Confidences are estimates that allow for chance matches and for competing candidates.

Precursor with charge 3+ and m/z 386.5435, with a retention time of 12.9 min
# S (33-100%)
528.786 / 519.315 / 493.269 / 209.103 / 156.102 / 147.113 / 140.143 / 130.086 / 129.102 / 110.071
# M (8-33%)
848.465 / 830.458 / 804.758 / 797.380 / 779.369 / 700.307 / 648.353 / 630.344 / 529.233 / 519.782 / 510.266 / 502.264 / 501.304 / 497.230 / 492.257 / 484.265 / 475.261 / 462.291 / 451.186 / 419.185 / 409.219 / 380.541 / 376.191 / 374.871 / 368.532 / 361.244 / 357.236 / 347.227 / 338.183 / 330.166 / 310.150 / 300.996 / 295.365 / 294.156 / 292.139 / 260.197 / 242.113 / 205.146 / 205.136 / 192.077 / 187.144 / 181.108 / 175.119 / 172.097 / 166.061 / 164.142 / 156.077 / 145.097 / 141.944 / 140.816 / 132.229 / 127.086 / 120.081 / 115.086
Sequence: TAHK[+72.0211]EGTTLK, very likely, 90%
Theoretical neutral mass: 1156.6088 Da; Backbone bonds with an ion: 9 of 9
Peak annotations: 110.071 (immonium H), 129.102 (y1-18), 130.086 (y1-17), 145.097 (a2), 147.113 (y1), 181.108 (internal-AH-28), 209.103 (internal-AH), 260.197 (y2), 292.139 (b3-18), 310.150 (b3), 330.166 (internal-K[+72.0211]E), 338.183 (internal-HK[+72.0211]), 361.244 (y3), 380.541 (prec-18^3), 409.219 (internal-AHK[+72.0211]), 462.291 (y4), 484.265 (y8-18^2), 492.257 (b4-18), 493.269 (y8^2), 501.304 (y5-18), 510.266 (b4), 519.315 (y5), 519.782 (y9-18^2), 528.786 (y9^2), 630.344 (y6-18), 648.353 (y6), 779.369 (b7-18), 797.380 (b7), 830.458 (y7-18), 848.465 (y7)

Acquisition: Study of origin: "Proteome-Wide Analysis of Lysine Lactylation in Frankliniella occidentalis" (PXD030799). The biological source of the sample is Frankliniella sp. BIOUG14947-G11. Survey of lysine lactylation across the proteome of the western flower thrips, a vector of plant viruses. Whole thrips proteins were digested and lactylated peptides were enriched with an anti-lactyllysine antibody; there are no experimental groups. Conditions of this sample: material: whole insect; extract: anti-lactyllysine immunoaffinity enrichment. Protease for the digest: trypsin. These are HCD spectra acquired on Q Exactive HF.